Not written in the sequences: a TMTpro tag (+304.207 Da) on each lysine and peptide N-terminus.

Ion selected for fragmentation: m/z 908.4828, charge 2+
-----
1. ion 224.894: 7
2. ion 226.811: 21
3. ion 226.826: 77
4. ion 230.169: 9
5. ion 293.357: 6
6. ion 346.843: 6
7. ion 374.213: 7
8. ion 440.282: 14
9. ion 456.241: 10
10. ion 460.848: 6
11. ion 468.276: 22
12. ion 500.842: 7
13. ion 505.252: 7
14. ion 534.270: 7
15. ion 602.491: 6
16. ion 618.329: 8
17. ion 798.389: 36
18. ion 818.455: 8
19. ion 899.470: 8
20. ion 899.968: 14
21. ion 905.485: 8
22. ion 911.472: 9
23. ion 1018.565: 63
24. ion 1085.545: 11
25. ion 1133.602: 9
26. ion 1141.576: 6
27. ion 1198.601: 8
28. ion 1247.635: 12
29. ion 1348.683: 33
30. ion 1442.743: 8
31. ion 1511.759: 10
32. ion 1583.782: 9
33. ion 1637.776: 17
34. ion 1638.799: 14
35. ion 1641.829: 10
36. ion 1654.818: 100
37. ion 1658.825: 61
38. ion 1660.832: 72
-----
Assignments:
mz,ion
374.213,y3
440.282,a1
468.276,b1
505.252,y4
618.329,y5
798.389,b4
818.455,y7
899.470,prec-H2O(2+)
899.968,prec-NH3(2+)
905.485,y8
911.472,b5
1018.565,y9
1085.545,b7
1133.602,y10
1247.635,y11
1348.683,y12
1442.743,b10
1641.829,b12
Peptide: YTNDLSSILMQAR - high, 99%
Elemental formula: C72[13C]7H131N19[15N]2O25S
Calculated mass: 1814.9521 Da
Precursor mass error: -0.6 ppm
Matched intensity: 38%
Backbone bonds with an ion: 11 of 12
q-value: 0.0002
Source protein: General secretion pathway protein C (gspC, Q6MMM7)
Position in protein: 210-222
Organism: Bdellovibrio bacteriovorus

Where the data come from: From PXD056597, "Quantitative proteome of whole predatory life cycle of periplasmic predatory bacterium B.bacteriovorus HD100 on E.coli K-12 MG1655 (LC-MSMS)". Material from Bdellovibrio bacteriovorus HD100 was analysed. Sample conditions: strain: HD100 and K-12 MG1655; material: cell pellet; genotype: wild type; medium: Ca/HEPES buffer. Digest: trypsin. The peptides were measured on Orbitrap Fusion Lumos.